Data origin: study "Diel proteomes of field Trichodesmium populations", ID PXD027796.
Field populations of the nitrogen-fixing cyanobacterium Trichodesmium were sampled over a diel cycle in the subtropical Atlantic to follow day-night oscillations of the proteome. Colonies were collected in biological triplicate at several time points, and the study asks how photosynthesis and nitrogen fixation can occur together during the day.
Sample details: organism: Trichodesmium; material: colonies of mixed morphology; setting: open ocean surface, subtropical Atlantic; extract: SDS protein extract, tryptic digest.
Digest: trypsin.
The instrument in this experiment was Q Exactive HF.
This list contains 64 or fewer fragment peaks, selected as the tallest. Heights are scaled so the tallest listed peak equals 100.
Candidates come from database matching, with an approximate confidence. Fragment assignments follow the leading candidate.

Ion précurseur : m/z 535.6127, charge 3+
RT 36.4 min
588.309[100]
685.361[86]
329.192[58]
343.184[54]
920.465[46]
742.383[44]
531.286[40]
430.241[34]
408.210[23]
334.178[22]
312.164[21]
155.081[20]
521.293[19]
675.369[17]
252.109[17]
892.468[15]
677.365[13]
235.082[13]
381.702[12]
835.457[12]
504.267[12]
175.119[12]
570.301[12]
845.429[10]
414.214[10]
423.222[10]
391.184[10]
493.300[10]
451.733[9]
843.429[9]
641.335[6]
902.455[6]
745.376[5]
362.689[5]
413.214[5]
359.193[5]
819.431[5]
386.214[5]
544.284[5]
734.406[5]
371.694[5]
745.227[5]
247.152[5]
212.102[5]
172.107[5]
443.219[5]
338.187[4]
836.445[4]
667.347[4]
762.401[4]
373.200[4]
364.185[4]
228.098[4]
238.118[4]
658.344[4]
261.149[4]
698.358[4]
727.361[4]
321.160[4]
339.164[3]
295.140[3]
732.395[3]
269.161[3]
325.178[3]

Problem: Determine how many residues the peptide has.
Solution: Residue count: 16.

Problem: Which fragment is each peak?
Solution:
| m/z | ion |
|---|---|
| 175.12 | y_1 +R |
| 329.19 | y_3 +PG |
| 430.24 | y_4 +T |
| 531.29 | y_5 +T |
| 588.31 | y_6 +G |
| 685.36 | y_7 +P |
| 343.18 | y_7++ |
| 742.38 | y_8 +G |
| 371.69 | y_8++ |
| 843.43 | y_9 +T |
| 677.37 | y_14++ |
| 252.11 | b_2 +NH |
| 408.21 | b_3 +R |
| 521.29 | b_4 +L |
| 261.15 | b_4++ |
| 675.37 | b_6 +PG |
| 338.19 | b_6++ |
| 762.40 | b_7 +S |
| 381.70 | b_7++ |
| 920.47 | b_9 +TG |
| 312.16 | y_3-NH3 |
| 413.21 | y_4-NH3 |
| 570.30 | y_6-H2O |
| 667.35 | y_7-H2O |
| 334.18 | y_7-H2O++ |
| 362.69 | y_8-H2O++ |
| 235.08 | b_2-NH3 |
| 391.18 | b_3-NH3 |
| 504.27 | b_4-NH3 |
| 658.34 | b_6-NH3 |
| 745.38 | b_7-NH3 |
| 845.43 | b_8-H2O |
| 423.22 | b_8-H2O++ |
| 902.46 | b_9-H2O |
| 451.73 | b_9-H2O++ |
| 493.30 | a_4 |
| 734.41 | a_7 |
| 892.47 | a_9 |
| 155.08 | internal PG |
| 212.10 | internal GPG |

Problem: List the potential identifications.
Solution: NHRLPGSTGPGTTPGR (prob. 99%)

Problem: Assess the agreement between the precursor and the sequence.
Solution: The theoretical m/z is 535.6132, which gives an error of -1.0 ppm.

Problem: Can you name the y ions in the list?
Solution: y1, y3, y4, y5, y6, y7, y8, y9 and y14.

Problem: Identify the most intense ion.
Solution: The ion at m/z 588.309 is y_6, corresponding to the last 6 residues (GTTPGR), charge 1+.

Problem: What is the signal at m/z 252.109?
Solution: The identity of the m/z 252.109 peak is b_2: the first 2 residues (NH), charge 1+.